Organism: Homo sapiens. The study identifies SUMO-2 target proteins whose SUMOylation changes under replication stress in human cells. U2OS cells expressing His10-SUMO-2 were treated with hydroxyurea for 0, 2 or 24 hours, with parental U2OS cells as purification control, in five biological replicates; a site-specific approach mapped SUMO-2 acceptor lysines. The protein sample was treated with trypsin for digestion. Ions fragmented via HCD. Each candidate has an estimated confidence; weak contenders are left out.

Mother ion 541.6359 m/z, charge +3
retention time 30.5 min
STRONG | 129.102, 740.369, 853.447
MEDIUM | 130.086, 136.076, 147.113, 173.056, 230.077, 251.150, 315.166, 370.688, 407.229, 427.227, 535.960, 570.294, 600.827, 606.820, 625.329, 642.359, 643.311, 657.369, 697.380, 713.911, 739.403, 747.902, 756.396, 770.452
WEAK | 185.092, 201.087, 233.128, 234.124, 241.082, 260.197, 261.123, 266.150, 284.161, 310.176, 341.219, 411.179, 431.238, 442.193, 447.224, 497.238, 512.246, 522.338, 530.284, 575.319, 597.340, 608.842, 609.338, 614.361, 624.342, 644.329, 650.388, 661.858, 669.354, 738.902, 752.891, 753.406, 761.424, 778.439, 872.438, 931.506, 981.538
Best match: KTANGGLKPSVYPYK [high, 99%]
Molecular formula: C75H119N19O21 | Calculated mass: 1621.8828 Da | Cleavages seen: 11 of 14 | From protein: Zinc finger and BTB domain-containing protein 38 (ZBTB38, Q8NAP3) | Position in protein: 550-564 | Neutral mass: 1621.886 Da | Order not shown by the fragments: N4-L7
Ion assignments:
y1-H2O 129.102
y7 853.447
y3 407.229
y7++ 427.227
y1 147.113
y14++ 747.902
b7 642.359
y13++ 697.380
y6 756.396
y4 570.294
y1-NH3 130.086
imm. Y 136.076
parent-NH3+++ 535.960
b8 770.452
b13++ 657.369
b7-NH3 625.329
a7 614.361
internal YP 261.123
y2 310.176
y8 981.538
y12++ 661.858
b7-H2O 624.342
internal YP-CO 233.128
y5 669.354
internal PSVY 447.224
b3-NH3 284.161
internal PS 185.092
b14++ 738.902
b12++ iso1 609.338
b12++ 608.842
b6-NH3 512.246